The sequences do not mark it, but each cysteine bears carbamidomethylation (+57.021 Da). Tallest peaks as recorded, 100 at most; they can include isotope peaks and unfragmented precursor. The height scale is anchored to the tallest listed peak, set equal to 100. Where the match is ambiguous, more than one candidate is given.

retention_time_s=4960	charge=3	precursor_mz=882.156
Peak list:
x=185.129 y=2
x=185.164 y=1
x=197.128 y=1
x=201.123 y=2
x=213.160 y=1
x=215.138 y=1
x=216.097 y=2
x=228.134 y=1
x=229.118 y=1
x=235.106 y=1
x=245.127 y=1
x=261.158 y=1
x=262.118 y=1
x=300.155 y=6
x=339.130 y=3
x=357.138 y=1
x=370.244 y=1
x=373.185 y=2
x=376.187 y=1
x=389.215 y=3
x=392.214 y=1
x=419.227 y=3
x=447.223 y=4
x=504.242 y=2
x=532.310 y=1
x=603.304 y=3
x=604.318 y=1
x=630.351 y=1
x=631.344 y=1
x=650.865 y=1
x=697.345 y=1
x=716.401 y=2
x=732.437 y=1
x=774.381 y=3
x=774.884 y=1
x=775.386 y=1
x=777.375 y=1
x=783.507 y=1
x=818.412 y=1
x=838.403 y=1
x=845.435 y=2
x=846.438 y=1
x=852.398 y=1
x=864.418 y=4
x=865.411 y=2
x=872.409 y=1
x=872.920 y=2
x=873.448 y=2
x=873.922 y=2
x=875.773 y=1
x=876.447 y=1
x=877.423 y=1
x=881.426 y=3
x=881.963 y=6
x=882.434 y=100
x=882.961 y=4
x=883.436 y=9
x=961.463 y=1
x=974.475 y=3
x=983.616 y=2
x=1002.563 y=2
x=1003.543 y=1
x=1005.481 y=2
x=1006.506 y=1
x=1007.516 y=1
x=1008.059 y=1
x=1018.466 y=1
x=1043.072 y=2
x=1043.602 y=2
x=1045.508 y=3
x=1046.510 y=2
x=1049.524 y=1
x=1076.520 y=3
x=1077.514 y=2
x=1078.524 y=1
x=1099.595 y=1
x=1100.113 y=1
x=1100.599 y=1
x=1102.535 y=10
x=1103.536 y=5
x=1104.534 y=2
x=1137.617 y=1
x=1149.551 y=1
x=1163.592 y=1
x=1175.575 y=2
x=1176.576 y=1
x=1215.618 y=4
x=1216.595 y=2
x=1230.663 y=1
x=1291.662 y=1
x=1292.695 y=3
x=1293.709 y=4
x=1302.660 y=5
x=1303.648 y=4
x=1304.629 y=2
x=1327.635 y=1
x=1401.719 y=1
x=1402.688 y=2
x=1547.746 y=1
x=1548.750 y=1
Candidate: ALDFIASKGVKLVSIGAEEIVDGNAK (0.99)
Modified residues: none
Elemental formula: C118H198N30O38
Monoisotopic mass: 2643.4483 Da
Bond coverage: 17 of 25
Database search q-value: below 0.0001
Protein: Alpha-actinin-4 (Actn4, P57780)
Order not shown by the fragments: A1-L2, S7-V10, K11-L12, G23-K26
Assignments:
185.13 b2+
201.12 y2-NH3+
300.16 b3+
376.19 internal LDF
389.22 y4+
419.23 a4+
447.22 b4+
504.24 y5+
603.30 y6+
631.34 b6+
716.40 y7+
845.44 y8+
846.44 y8+ M+1
974.48 y9+
1002.56 b10+
1043.07 y21++
1045.51 y10+
1046.51 y10+ M+1
1102.54 y11+
1103.54 y11+ M+1
1104.53 y11+ M+2
1215.62 y12+
1230.66 y24++
1302.66 y13+
1401.72 y14+

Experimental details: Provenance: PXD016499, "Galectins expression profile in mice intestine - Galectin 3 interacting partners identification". The sample under study is from Mus musculus. Sample conditions: strain: C57BL/6; material: jejunum enterocytes. Protease for the digest: trypsin. Fragmentation by HCD.